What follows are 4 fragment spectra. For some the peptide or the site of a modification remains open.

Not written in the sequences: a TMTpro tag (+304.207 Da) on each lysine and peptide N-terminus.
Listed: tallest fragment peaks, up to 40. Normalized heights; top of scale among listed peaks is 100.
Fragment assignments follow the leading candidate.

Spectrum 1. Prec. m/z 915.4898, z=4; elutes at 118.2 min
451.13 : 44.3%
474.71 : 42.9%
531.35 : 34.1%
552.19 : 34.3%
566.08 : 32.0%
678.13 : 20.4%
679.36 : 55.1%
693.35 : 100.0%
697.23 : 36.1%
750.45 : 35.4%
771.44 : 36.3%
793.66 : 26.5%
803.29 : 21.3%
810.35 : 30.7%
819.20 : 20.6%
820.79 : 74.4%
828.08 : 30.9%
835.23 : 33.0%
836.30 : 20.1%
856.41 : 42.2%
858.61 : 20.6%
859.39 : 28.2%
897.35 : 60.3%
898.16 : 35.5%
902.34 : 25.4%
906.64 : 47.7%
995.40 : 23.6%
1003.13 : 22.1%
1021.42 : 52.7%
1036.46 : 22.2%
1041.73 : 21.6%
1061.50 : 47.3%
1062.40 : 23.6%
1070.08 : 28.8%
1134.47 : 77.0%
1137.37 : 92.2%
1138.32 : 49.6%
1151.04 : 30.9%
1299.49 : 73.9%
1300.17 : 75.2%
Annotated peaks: y1 451.13, y2 552.19, y5 793.66, y20++ 1151.04, y23++ 1299.49, b5 835.23, b7 1061.50, b5 isotope 836.30, b7 isotope 1062.40
Proposed sequence: DSNTILLPSNPGDVTSMVAQAMGVYGALTK (uncertain, 60%)

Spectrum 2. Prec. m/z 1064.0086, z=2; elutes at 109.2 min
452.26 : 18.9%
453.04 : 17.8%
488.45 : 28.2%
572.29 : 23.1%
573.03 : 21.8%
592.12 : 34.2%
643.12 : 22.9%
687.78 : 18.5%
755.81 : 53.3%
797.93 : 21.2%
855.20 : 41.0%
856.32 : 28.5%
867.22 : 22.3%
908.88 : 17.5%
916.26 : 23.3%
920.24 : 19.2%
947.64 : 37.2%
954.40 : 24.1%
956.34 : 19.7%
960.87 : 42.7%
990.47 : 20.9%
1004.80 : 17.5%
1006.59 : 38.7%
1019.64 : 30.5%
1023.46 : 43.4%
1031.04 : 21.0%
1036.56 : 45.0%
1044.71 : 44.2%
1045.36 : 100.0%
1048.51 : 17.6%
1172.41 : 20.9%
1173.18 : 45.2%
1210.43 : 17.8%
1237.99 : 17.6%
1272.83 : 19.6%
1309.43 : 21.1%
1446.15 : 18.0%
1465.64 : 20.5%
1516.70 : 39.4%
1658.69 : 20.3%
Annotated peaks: -
Proposed sequence: unidentified

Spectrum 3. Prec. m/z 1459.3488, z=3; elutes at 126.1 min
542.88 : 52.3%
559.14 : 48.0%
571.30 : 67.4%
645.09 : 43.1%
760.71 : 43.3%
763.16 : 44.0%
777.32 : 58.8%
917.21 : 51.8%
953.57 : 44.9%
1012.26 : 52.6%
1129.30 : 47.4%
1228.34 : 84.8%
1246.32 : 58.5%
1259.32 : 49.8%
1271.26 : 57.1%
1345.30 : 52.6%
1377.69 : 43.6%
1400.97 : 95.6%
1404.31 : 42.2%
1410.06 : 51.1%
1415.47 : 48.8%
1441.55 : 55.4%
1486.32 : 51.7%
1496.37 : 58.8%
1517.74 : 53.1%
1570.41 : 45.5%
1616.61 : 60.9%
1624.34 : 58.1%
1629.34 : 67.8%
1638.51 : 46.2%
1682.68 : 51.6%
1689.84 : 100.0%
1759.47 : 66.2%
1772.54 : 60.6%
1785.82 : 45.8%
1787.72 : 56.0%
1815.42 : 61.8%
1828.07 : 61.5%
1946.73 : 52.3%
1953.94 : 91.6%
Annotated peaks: -
Proposed sequence: none found

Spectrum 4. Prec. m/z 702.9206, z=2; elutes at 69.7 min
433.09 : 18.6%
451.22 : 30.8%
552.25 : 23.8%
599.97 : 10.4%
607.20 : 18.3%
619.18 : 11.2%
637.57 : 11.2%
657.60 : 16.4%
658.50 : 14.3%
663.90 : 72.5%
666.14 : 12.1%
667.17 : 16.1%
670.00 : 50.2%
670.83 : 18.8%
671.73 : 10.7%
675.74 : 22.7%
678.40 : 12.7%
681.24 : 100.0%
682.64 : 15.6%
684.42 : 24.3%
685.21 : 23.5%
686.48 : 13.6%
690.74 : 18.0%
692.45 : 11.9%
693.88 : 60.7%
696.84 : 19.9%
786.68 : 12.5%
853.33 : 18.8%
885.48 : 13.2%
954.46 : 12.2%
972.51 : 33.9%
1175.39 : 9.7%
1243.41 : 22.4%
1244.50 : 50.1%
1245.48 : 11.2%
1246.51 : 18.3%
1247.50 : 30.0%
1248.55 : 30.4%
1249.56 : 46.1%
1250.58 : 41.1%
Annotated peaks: y1 451.22, y2 552.25, y5 885.48, y6 972.51, b1 433.09, b3 607.20, b5 853.33, b6 954.46, p-H2O++ 693.88
Proposed sequence: QSSVFTK (uncertain, 45%)

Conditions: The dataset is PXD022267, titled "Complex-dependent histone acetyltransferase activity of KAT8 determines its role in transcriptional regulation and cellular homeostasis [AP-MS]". Sample from Homo sapiens. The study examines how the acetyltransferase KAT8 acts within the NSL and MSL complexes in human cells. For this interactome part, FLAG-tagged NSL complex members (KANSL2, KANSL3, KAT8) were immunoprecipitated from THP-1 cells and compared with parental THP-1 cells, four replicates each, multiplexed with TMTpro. Conditions of this sample: strain: THP-1; material: cells, anti-FLAG immunoprecipitate; treatment: anti-FLAG pull-down; mixed bait: parental, FLAG-KANSL2, FLAG-KANSL3, FLAG-KAT8. Digested with trypsin. Recorded with CID fragmentation (instrument: Orbitrap Fusion Lumos). Fragment m/z values are accurate only to about 0.5.